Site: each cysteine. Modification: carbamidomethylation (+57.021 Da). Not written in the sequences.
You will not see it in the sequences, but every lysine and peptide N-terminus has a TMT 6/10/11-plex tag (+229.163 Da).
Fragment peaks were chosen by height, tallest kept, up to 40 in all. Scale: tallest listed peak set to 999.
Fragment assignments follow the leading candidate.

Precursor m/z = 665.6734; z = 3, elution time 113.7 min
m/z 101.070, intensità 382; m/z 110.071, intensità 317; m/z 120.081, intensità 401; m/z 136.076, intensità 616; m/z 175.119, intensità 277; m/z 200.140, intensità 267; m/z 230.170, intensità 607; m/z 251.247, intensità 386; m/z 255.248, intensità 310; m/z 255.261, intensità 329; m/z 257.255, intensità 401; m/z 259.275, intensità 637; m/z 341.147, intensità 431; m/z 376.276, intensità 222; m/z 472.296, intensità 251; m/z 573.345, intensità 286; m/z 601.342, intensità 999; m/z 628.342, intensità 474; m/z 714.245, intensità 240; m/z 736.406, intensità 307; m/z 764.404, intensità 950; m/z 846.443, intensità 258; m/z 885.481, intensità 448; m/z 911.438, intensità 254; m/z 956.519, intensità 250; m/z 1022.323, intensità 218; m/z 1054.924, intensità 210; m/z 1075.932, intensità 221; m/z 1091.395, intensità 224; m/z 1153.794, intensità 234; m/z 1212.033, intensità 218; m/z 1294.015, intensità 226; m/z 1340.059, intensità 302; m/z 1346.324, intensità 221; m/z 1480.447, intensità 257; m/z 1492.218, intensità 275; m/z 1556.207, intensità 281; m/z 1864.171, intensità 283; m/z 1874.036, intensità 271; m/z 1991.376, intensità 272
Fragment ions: Imm-Q (101.07) | Imm-Y (136.08) | y1 (175.12) | tag ion (230.17) | int. PEN (341.15) | b2 (472.30) | a3 (573.35) | b3 (601.34) | y5 (628.34) | a4 (736.41) | b4 (764.40) | y8 (885.48) | b5 (911.44) | y9 (956.52)
Call: LEEYM[Oxidation]QATGVPENLR (very high)
Modified residues: oxidation on M5
Molecular formula: C83[13C]4H140N21[15N]O29S
Theoretical neutral mass: 1993.9982 Da
Protein: Lipocalin/cytosolic fatty-acid binding domain-containing protein (MGAL_10B025853, A0A8B6GHC2)
Protein positions: 15-29
Neutral mass: 1993.998 Da

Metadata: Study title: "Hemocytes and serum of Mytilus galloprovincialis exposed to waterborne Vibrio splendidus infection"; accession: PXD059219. Species of origin: Mytilus galloprovincialis. Sample details: run type: fraction series; material: hemocytes; tmt mix: 5 control and 5 Vibrio splendidus infected pools; fraction: high pH fraction 4. The peptides result from digestion with trypsin. Recorded on LTQ Orbitrap Elite.